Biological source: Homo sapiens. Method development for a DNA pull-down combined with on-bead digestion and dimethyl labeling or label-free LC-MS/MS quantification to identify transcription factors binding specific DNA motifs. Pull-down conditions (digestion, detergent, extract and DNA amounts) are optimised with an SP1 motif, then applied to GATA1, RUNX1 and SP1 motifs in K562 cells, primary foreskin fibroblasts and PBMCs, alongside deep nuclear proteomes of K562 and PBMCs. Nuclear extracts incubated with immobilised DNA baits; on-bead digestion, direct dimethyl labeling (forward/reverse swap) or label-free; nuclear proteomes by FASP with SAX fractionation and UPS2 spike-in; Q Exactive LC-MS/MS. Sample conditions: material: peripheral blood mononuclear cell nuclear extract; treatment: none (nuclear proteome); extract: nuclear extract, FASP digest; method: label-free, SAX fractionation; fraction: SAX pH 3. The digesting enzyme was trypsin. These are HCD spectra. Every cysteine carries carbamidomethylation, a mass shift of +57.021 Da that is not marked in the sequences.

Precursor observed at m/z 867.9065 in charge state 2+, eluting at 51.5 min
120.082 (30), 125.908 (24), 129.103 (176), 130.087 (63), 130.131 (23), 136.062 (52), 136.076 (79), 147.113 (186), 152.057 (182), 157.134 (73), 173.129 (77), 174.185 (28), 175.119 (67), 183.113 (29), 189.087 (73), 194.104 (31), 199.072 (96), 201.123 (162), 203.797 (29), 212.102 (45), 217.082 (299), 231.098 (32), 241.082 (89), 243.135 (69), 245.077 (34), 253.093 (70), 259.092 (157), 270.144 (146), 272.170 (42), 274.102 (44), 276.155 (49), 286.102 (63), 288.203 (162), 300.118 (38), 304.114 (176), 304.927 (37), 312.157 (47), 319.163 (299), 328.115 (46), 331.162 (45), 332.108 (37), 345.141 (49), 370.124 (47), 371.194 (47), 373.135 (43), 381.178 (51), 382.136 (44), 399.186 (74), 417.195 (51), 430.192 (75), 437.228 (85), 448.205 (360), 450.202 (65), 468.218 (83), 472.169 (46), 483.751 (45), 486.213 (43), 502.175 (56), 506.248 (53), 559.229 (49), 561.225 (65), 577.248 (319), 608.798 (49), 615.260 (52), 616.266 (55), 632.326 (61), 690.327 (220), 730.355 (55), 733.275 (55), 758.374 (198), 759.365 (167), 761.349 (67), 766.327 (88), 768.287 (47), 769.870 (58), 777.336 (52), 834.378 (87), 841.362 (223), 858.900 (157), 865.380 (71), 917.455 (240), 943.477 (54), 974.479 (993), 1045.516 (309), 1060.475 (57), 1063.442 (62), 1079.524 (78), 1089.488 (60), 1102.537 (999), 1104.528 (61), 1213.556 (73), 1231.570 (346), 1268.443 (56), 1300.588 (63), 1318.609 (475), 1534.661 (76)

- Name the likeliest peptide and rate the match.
  LSSESEGAGGGLLEEGDK - 99%

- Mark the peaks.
  1102.537: y(12) | 974.479: y(10) | 1318.609: y(14) | 448.205: y(4) | 1231.570: y(13) | 577.248: y(5) | 1045.516: y(11) | 217.082: int. SE | 319.163: y(3) | 917.455: y(9) | 690.327: y(6) | 147.113: y(1) | 129.103: y(1)-H2O | 304.114: int. SSE | 201.123: b(2) | 858.900: parent-H2O^2+ | 259.092: int. EE | 270.144: b(3)-H2O | 199.072: int. SE-H2O | 241.082: int. EE-H2O | 173.129: a(2) | 1534.661: y(16) | 430.192: y(4)-H2O | 399.186: b(4)-H2O | 1213.556: y(13)-H2O | 189.087: int. SE-CO | 243.135: int. LE | 286.102: int. SSE-H2O | 1300.588: y(14)-H2O | 130.087: y(1)-NH3 | 615.260: b(6)-H2O | 417.195: b(4) | 559.229: y(5)-H2O | 345.141: int. SEGA | 274.102: int. SEG | 486.213: b(5)-H2O | 231.098: int. EE-CO | 183.113: b(2)-H2O

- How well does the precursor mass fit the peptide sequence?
  Compared with the calculated m/z (867.9051), the error amounts to +1.7 ppm.

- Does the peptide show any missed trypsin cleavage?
  Count: 0.

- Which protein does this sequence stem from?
  Zinc finger protein 831 (ZNF831, Q5JPB2), residues 202 to 219.

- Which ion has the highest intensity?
  The signal at m/z 1102.537 corresponds to y(12), namely the last 12 residues (GAGGGLLEEGDK), charge 1+.